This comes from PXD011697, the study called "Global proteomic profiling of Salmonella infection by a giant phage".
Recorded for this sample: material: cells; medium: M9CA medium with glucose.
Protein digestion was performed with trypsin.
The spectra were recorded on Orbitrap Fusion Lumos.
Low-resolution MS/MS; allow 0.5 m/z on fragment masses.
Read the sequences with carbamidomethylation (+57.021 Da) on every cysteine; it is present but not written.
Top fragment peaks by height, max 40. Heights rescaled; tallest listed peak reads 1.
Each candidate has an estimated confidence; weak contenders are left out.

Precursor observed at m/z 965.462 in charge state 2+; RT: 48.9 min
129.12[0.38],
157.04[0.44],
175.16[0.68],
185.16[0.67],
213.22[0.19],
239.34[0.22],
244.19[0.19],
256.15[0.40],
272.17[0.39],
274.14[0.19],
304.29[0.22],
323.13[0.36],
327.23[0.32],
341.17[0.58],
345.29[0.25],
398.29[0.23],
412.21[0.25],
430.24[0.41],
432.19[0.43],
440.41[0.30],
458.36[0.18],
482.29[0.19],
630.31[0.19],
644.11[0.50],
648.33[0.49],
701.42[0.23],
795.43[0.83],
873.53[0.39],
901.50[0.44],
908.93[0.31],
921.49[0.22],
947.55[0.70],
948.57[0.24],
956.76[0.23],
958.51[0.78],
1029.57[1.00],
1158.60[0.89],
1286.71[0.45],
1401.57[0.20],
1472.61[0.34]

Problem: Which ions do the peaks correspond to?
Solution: y1 +R (175.16), y2 +E (304.29), y3 +Q (432.19), y5 +SE (648.33), y6 +F (795.43), y7 +Y (958.51), y8 +A (1029.57), y9 +E (1158.60), y10 +K (1286.71), y10++ (644.11), y11 +D (1401.57), y11++ (701.42), y12 +A (1472.61), y15++ +SSV (873.53), y16++ +A (908.93), b2 +LA (185.16), b3 +S (272.17), b5 +SV (458.36), b9 (901.50), y5-H2O (630.31), b4-H2O (341.17), a3 (244.19), a2 or y1-H2O (157.04), precursor-H2O++ (956.76)

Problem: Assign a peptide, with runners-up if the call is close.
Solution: LASSVADKEAYFSEQER [99%]